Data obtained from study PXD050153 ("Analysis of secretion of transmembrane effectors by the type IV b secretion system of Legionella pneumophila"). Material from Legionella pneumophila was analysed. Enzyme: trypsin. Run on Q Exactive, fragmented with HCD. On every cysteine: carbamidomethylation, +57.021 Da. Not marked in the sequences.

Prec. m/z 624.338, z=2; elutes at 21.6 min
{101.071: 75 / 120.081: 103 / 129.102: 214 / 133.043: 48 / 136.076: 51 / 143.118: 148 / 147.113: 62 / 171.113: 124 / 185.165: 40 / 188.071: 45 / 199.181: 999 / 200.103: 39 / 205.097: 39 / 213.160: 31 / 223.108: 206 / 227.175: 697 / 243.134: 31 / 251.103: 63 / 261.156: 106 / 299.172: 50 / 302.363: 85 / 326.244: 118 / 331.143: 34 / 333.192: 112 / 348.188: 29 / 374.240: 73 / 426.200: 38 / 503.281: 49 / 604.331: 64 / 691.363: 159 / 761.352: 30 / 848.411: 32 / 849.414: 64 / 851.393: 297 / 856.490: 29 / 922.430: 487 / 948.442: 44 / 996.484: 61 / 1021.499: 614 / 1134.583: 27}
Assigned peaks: 199.181 [a2]; 227.175 [b2]; 1021.499 [y9]; 922.430 [y8]; 851.393 [y7]; 129.102 [y1-H2O]; 691.363 [y6]; 143.118 [int(VA-CO)]; 171.113 [int(VA)]; 326.244 [b3]; 261.156 [y2]; 374.240 [y3]; 604.331 [y5]; 147.113 [y1]; 503.281 [y4]; 133.043 [immonium C(cam)]; 185.165 [int(IV-CO)]; 426.200 [y7 2+]; 331.143 [int(VAC)]; 243.134 [int(EL)]; 213.160 [int(IV)]; 1134.583 [y10]
Call: LIVACSTELNK
Estimated confidence: confident
Elemental formula: C53H94N14O18S
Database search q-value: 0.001
Observed mass: 1246.661 Da
Order taken from the database: none